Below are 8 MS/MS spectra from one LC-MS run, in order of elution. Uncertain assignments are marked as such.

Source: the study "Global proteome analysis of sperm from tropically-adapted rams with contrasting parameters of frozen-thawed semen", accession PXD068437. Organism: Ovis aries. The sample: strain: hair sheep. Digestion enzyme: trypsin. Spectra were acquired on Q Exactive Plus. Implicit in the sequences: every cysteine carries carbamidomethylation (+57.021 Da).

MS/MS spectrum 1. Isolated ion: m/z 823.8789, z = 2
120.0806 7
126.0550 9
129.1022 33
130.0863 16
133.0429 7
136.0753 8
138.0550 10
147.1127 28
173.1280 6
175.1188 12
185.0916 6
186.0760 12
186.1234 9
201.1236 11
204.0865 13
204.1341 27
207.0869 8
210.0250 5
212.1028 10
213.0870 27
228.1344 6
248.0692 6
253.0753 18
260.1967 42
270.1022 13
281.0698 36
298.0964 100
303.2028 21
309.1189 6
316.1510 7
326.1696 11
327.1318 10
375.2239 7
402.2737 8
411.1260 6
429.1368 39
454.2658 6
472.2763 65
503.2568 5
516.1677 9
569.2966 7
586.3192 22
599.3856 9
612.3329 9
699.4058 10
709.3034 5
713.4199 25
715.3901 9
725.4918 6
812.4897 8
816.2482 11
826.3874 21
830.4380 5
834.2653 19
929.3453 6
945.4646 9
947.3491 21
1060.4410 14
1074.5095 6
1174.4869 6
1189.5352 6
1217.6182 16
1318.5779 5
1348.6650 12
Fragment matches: y1 +K at 147.1127, y2 +L at 260.1967, y3 +D at 375.2239, y4 +P at 472.2763, y5 +N at 586.3192, y6 +L at 699.4058, y7 +L at 812.4897, y11 at 1217.6182, y12 +M at 1348.6650, b2 +CH at 298.0964, b3 +M at 429.1368, b4 +S at 516.1677, b7 +CSA at 834.2653, b8 +L at 947.3491, b9 +L at 1060.4410, b10 +N at 1174.4869, y1-H2O at 129.1022, y1-NH3 at 130.0863, y4-H2O at 454.2658, y5-NH3 at 569.2966, b3-H2O at 411.1260, b7-H2O at 816.2482, b8-H2O at 929.3453, a1 at 133.0429, a2 at 270.1022, internal PD-CO at 185.0916, internal NP at 212.1028, internal PD at 213.0870, internal LN at 228.1344, internal SC at 248.0692, internal PDL at 326.1696, internal NPD at 327.1318
Leading candidate: CHMSCSALLNPDLK picked at isotope +1 [0.99]
Cleavages seen: 10 of 13

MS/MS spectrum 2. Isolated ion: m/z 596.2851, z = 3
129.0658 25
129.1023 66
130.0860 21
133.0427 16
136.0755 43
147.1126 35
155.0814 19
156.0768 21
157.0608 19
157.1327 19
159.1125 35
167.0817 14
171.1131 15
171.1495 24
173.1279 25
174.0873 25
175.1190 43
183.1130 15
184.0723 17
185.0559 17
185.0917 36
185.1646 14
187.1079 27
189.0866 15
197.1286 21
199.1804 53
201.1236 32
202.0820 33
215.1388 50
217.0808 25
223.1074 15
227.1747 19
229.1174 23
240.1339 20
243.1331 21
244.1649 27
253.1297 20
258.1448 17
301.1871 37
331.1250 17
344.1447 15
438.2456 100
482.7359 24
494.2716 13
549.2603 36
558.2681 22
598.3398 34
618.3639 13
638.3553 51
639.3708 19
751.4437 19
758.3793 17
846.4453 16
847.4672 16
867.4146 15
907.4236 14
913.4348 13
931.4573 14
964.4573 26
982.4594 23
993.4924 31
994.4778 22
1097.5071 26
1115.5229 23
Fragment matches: y1 +K at 147.1126, y2 +P at 244.1649, y3 +G at 301.1871, y4 +H at 438.2456, y9 at 1115.5229, y9++ at 558.2681, b2 +NS at 202.0820, b3 +E at 331.1250, y1-H2O at 129.1023, y1-NH3 at 130.0860, y9-H2O at 1097.5071, y9-H2O++ at 549.2603, b2-H2O at 184.0723, b2-NH3 at 185.0559, a2 at 174.0873
Leading candidate: NSELIDPSFQW[Dioxidation]HGPK [0.85]; something unlisted [0.15]
Cleavages seen: 7 of 14

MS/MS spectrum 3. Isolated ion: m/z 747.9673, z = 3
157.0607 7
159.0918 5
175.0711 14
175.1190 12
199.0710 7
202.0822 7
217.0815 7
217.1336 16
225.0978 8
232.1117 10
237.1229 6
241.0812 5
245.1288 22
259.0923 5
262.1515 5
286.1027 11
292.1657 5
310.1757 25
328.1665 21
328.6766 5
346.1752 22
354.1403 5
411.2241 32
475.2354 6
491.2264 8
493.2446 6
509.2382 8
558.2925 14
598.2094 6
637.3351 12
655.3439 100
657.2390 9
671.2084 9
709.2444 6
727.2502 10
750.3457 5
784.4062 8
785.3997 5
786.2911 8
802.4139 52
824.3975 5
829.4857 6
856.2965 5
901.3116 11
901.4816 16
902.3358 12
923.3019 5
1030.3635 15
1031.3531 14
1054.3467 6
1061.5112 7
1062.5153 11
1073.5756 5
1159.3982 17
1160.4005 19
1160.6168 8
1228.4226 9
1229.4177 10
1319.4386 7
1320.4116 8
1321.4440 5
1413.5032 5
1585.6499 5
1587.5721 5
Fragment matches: y2 +YK at 310.1757, y3 +T at 411.2241, y4 +F at 558.2925, y5 +P at 655.3439, y6 +F at 802.4139, y7 +V at 901.4816, y8 +C at 1061.5112, y12 at 1585.6499, b2 +SS at 175.0711, b7 at 786.2911, b8 +D at 901.3116, b9 +E at 1030.3635, b11++ +E[Cation:Na]C at 671.2084, y2-H2O at 292.1657, y5-H2O at 637.3351, y6-H2O at 784.4062, b2-H2O at 157.0607, b3-H2O at 286.1027, internal SE-H2O at 199.0710, internal SE at 217.0815, internal FP-CO at 217.1336, internal SH at 225.0978, internal EE-H2O at 241.0812, internal FP at 245.1288, internal EE at 259.0923, internal PFT-H2O at 328.1665, internal PFT at 346.1752, internal ESH at 354.1403, internal FPFT at 493.2446, internal PFTY at 509.2382
Leading candidate: SSEESHEDEECVFPFTYK with a sodium ion in place of a proton (+21.982 Da) (unlocalised) [0.90]

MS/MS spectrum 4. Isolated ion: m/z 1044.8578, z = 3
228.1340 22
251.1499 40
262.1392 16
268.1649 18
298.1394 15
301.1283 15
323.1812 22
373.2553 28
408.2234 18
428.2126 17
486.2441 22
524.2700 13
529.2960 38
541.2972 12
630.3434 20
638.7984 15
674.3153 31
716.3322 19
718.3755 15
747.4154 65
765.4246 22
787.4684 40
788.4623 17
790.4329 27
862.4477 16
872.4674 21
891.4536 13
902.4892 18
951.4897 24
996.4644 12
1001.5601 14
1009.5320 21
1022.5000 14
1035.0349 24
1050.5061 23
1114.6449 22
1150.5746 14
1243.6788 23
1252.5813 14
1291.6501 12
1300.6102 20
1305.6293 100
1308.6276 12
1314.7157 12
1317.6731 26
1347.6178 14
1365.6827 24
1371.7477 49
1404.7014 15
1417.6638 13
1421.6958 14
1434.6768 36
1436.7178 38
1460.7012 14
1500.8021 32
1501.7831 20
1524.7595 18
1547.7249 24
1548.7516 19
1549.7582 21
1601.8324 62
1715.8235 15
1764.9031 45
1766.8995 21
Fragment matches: y2 +DK at 262.1392, y5 +PGI at 529.2960, y6 +T at 630.3434, y8 +LE at 872.4674, y9 +H at 1009.5320, y14 at 1524.7595, b2 +LH at 251.1499, b8 at 1050.5061, b10++ +PE at 638.7984, b11 +A at 1347.6178, b11++ at 674.3153, b12 +L at 1460.7012, y16-H2O at 1766.8995, a8 at 1022.5000
Leading candidate: LHNQLFHCPEALFSPSLMHLETPGIDK picked at isotope +1 [0.90]
Cleavages seen: 11 of 26

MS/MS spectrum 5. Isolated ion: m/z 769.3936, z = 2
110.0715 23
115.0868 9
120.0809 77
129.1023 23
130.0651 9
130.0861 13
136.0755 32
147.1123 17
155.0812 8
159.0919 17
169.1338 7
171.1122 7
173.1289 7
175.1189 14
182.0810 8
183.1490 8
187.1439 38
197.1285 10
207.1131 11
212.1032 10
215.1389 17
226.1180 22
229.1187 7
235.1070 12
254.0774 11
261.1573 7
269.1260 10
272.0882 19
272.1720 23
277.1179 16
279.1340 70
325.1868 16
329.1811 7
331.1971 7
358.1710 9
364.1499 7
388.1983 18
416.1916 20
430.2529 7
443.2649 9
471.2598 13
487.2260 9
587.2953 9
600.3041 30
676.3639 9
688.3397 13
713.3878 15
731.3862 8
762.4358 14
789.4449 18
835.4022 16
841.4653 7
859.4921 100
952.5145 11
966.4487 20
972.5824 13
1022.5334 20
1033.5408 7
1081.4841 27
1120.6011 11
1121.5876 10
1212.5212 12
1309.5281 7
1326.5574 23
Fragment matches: y1 +K at 147.1123, y6 at 762.4358, y7 +P at 859.4921, y7++ at 430.2529, y8 +L at 972.5824, y1-H2O at 129.1023, y1-NH3 at 130.0861, y7-H2O at 841.4653, b3-H2O at 272.0882, internal SFE at 364.1499, internal LPPY at 471.2598, internal PPYIE at 600.3041, internal PPYIEL at 713.3878, immonium F at 120.0809, immonium Y at 136.0755
Leading candidate: DSSFELPPYIELK [0.80]; something unlisted [0.20]

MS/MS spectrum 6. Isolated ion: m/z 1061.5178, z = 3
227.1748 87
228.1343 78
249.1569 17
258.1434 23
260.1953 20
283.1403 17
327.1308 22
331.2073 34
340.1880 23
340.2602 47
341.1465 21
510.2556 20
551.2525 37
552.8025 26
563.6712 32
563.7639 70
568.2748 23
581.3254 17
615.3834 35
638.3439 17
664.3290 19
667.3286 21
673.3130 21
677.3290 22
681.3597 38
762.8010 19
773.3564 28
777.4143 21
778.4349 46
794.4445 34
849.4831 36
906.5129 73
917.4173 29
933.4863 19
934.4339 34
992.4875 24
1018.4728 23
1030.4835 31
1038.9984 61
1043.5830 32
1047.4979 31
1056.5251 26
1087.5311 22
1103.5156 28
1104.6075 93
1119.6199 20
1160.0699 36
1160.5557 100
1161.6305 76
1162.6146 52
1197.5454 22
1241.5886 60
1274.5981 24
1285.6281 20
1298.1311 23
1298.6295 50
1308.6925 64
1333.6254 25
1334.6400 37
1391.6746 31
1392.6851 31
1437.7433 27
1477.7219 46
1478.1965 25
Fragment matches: y11 at 1333.6254, y11++ at 667.3286, y13++ +PD at 773.3564, y18++ at 1038.9984, y19++ +E at 1103.5156, y20++ +L at 1160.0699, y21++ +Y at 1241.5886, y22++ +L at 1298.1311, b2 +VQ at 228.1343, y18-NH3++ at 1030.4835, b6-H2O at 681.3597, b9-NH3 at 1087.5311, y22++ isotope at 1298.6295, y11 isotope at 1334.6400
Leading candidate: VQATWLYLEPIFSSPDIMSQMPEEGRR picked at isotope +2 [0.65]; VQ[Deamidated]ATWLYLEPIFSSPDIMSQMPEEGRR picked at isotope +1 [0.20]
The extra dalton could be deamidation or an isotope peak.

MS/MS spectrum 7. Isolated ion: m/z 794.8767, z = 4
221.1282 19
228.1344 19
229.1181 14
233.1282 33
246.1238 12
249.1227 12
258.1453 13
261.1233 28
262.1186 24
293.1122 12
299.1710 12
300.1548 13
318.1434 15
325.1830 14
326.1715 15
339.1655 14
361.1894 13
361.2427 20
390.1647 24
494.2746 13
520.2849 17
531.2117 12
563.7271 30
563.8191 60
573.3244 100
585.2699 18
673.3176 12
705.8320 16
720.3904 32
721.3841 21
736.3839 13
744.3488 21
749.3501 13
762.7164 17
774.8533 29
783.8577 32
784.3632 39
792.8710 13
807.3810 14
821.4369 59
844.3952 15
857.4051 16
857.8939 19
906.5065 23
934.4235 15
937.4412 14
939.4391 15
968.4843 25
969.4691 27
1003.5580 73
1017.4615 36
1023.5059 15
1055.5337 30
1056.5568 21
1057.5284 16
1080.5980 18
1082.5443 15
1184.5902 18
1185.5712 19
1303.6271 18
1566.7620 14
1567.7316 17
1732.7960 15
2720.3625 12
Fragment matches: y3 +LTK at 361.2427, y5 +PD at 573.3244, y6 +F at 720.3904, y7 +T at 821.4369, y9 +SF at 1055.5337, y10 +E at 1184.5902, y21+++ at 844.3952, b2 +FN at 262.1186, b3 +V at 361.1894, b11++ at 705.8320, b12++ +S at 749.3501, b13++ +S at 792.8710, b13-H2O++ at 783.8577, b13-NH3++ at 784.3632, b14-H2O++ at 857.4051, b14-NH3++ at 857.8939, internal PDL at 326.1715, internal PYE at 390.1647
Leading candidate: FNVFHWHLVDDSSFPYESFTFPDLTK picked at isotope +1 [0.90]
Cleavages seen: 12 of 25

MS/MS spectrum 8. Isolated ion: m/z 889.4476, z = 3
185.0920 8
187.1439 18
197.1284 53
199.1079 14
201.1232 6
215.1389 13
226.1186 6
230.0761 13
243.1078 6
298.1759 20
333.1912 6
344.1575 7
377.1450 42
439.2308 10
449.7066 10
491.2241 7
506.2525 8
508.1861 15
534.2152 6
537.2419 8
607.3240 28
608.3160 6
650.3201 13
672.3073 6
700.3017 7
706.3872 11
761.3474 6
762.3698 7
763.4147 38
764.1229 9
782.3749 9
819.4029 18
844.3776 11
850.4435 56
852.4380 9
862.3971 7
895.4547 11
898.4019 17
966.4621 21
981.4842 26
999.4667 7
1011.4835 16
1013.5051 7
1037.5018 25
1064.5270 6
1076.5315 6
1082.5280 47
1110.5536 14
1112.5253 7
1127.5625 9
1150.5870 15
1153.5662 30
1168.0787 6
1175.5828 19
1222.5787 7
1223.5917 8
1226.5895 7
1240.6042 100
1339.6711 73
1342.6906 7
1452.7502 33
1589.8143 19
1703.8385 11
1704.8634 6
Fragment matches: y6 at 762.3698, y7 +G at 819.4029, y8 +F at 966.4621, y9 +A at 1037.5018, y10 +L at 1150.5870, b2 +ND at 230.0761, b3 +F at 377.1450, b4 +M at 508.1861, y14-NH3 at 1589.8143, b6-H2O at 700.3017
Leading candidate: NDFMLPNGAVTQNLLAFGNSWEVK picked at isotope +1 [0.80]; NDFMLPN[Deamidated]GAVTQNLLAFGNSWEVK [0.10]; something unlisted [0.10]
The extra dalton could be deamidation or an isotope peak.